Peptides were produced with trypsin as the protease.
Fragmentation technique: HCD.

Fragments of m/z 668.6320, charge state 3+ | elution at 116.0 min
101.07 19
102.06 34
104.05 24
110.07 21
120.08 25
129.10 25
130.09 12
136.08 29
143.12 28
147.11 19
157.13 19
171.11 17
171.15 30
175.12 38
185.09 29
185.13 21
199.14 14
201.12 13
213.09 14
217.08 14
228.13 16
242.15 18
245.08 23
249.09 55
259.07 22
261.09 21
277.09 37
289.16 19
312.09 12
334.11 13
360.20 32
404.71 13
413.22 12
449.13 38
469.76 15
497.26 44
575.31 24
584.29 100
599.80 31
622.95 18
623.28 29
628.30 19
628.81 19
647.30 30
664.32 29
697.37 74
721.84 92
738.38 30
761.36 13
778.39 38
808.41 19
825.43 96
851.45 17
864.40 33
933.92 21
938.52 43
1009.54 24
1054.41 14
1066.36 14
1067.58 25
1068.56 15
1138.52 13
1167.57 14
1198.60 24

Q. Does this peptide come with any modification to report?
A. Yes, modified as follows: oxidation on M1 and deamidation on N6.

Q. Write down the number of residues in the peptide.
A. The peptide is 17 residues long.

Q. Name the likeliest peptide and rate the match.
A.
  M[Oxidation]EGDLN[Deamidated]EMEIQLSHANR 0.99

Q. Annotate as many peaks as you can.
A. {"y1": 175.12, "y2": 289.16, "y3": 360.20, "y4": 497.26, "y5": 584.29, "y6": 697.37, "y7": 825.43, "y7^2+": 413.22, "y8": 938.52, "y8^2+": 469.76, "y10": 1198.60, "y10^2+": 599.80, "y11^2+": 664.32, "y12^2+": 721.84, "y13^2+": 778.39, "y15^2+": 864.40, "b2": 277.09, "b3": 334.11, "b4": 449.13, "y7-NH3": 808.41, "y7-NH3^2+": 404.71, "b2-CH4SO": 213.09, "b2-H2O": 259.07, "a2": 249.09, "prec-CH4SO^3+": 647.30, "internal LS": 201.12, "internal N[Deamidated]E-CO": 217.08, "internal IQ": 242.15, "internal N[Deamidated]E": 245.08, "internal EM": 261.09, "imm Q": 101.07, "imm E": 102.06, "imm M": 104.05, "imm H": 110.07}

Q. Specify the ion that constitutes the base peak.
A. Assignment for m/z 584.29: y5, i.e. the last 5 residues (SHANR), charge 1+.

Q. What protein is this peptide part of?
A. Myosin-6 (MYH6, P13533), residues 1620 to 1636; number of other genes with the same peptide: 1.

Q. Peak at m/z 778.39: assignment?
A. m/z 778.39 corresponds to y13^2+, i.e. the last 13 residues (LNEMEIQLSHANR), charge 2+.

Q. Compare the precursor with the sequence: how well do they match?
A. Calculated m/z 668.6314 implies an error of +0.9 ppm.